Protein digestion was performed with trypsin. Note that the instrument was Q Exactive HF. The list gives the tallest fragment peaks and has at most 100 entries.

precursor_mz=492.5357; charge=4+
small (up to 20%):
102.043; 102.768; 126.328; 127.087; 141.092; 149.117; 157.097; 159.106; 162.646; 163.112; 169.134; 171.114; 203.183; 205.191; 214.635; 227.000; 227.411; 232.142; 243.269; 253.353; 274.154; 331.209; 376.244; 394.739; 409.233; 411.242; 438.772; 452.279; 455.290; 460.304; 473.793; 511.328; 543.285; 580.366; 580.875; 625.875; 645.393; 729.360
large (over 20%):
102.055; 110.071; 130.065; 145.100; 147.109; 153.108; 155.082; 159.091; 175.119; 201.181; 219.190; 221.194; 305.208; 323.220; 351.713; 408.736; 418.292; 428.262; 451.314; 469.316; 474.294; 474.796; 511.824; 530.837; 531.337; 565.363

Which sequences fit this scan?
[iTRAQ8plex]-LSK[iTRAQ8plex]PGFWDPVGR - 99%

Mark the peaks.
m/z 159.091: imm(W)
m/z 175.119: y1+
m/z 214.635: y4++
m/z 232.142: y2+
m/z 331.209: y3+
m/z 411.242: y4-NH3+
m/z 418.292: b1+
m/z 428.262: y4+
m/z 460.304: b3-H2O++
m/z 469.316: b3++
m/z 543.285: y5+
m/z 729.360: y6+

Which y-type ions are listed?
y1, y2, y3, y4, y5 and y6.

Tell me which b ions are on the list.
b1 and b3.

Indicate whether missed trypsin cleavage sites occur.
No missed cleavages.